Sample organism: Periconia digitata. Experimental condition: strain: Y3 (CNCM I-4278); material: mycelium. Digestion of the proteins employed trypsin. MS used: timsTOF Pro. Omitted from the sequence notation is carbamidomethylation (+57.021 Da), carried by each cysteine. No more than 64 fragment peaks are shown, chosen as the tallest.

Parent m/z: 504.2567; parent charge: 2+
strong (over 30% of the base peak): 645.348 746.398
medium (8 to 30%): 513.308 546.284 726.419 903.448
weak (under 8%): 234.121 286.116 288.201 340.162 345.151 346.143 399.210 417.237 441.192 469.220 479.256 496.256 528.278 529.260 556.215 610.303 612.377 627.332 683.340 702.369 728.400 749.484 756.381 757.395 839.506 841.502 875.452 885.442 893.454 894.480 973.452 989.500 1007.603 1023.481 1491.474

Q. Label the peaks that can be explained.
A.
234.121 a2
288.201 y2
345.151 b3-H2O
346.143 b3-NH3
528.278 y4-H2O
529.260 y4-NH3
546.284 y4
645.348 y5
728.400 y6-H2O
746.398 y6
875.452 y7-H2O

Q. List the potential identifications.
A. NFTVEEIR
P(correct): 0.99